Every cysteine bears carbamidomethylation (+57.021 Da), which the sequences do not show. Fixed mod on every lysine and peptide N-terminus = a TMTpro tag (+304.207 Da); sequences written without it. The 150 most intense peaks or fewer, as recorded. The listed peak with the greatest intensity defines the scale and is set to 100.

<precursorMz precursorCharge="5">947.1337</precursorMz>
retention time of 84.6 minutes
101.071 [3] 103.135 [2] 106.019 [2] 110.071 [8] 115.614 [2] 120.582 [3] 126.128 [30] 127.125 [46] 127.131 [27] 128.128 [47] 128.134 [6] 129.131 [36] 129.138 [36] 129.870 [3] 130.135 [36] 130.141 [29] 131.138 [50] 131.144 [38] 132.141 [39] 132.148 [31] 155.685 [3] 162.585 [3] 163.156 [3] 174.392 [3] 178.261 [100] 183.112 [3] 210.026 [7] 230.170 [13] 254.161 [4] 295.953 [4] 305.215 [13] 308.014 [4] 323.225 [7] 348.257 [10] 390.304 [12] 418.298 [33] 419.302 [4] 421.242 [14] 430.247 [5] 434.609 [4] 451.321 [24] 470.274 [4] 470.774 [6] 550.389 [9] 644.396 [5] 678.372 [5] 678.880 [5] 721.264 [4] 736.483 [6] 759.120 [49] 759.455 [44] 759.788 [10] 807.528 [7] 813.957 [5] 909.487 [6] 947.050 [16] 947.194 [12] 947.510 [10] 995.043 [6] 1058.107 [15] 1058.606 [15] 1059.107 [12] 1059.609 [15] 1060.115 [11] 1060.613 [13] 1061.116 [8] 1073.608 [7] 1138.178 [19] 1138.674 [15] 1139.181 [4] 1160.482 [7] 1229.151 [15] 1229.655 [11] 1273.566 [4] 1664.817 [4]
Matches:
1. IPEQSVLLLHACAHNPTGVDPRPEQWKEIASVVK [60%]
Observed mass: 4730.632 Da
Peaks accounted for:
101.071 Imm-Q
110.071 Imm-H
126.128 tag reporter
127.125 tag reporter
127.131 tag reporter
128.128 tag reporter
128.134 tag reporter
129.131 tag reporter
129.138 tag reporter
130.135 tag reporter
130.141 tag reporter
131.138 tag reporter
131.144 tag reporter
132.141 tag reporter
132.148 tag reporter
305.215 tag ion
390.304 a1
418.298 b1
419.302 b1 iso1
451.321 y1
550.389 y2
644.396 b3
736.483 y4
759.120 y14³⁺
759.455 y14³⁺ iso1
759.788 y14³⁺ iso2
807.528 y5
1138.178 y14²⁺
1138.674 y14²⁺ iso1
1139.181 y14²⁺ iso2
1229.151 b20²⁺
1229.655 b20²⁺ iso1

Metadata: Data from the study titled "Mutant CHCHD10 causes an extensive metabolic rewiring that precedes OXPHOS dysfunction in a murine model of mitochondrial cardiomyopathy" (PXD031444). Species of origin: Mus musculus. Conditions of this sample: material: heart. Enzymatic digestion was performed using trypsin. Mass spectrometer Orbitrap Fusion Lumos, fragmentation HCD.